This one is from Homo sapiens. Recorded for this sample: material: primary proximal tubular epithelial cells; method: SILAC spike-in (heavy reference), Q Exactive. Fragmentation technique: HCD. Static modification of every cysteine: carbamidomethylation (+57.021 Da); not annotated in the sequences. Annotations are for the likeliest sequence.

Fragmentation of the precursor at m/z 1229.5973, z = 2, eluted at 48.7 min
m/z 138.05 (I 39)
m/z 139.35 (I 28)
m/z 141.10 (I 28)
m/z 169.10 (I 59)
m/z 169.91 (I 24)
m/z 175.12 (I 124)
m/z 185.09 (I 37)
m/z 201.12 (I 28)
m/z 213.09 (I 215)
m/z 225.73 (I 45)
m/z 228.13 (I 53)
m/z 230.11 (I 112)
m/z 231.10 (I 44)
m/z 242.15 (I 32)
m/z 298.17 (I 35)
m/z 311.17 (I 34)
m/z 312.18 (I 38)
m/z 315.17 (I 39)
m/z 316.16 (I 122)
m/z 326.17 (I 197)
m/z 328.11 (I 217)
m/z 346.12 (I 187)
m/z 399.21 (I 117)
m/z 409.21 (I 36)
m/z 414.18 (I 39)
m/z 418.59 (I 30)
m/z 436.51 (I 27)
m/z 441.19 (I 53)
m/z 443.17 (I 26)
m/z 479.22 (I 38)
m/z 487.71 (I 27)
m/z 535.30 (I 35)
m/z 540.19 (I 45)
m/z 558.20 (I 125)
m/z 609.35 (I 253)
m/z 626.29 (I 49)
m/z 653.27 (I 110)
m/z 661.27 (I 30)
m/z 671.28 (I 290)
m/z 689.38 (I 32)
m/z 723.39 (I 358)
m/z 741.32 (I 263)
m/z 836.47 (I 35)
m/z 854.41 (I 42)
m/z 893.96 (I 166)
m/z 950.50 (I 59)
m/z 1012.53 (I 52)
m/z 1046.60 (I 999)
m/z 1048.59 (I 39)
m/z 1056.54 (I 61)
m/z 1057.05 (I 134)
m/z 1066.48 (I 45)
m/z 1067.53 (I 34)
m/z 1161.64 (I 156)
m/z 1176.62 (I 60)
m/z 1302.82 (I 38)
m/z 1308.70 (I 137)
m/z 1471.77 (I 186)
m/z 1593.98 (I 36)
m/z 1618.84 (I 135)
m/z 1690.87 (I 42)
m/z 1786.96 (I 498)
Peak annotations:
int(PA-28) 141.10
int(PA) 169.10
y(1) 175.12
int(IS) 201.12
b(2)-18 213.09
int(IN) 228.13
b(2) 231.10
int(PIS) 298.17
y(2) 312.18
int(PAF) 316.16
int(PDL) 326.17
b(3)-18 328.11
b(3) 346.12
y(3) 399.21
int(DPDL) 441.19
b(4) 443.17
int(PAFY) 479.22
b(5)-18 540.19
b(5) 558.20
y(5) 609.35
b(6)-18 653.27
b(6) 671.28
y(6) 723.39
int(PAFYFD) 741.32
y(7) 836.47
y(15)^2 893.96
y(16)^2 950.50
y(9) 1046.60
y(18)^2 1056.54
y(18)^2+i 1057.05
y(10) 1161.64
y(11) 1308.70
y(12) 1471.77
y(13) 1618.84
Best hit: TEDPDLPAFYFDPLINPISHR at M+1
Est. probability: 90%
Runners-up: none
PTMs: none | Share of listed intensity explained: 76% | Backbone bonds with an ion: 16 of 20 | From protein: Pre-mRNA-processing-splicing factor 8 (PRPF8, Q6P2Q9) | Protein positions: 342-362 | Taxon: Homo sapiens | Neutral mass: 2457.180 Da (M+1 peak) | Residues the ladder does not order: T1-E2, P7-A8, P13-L14, P17-I18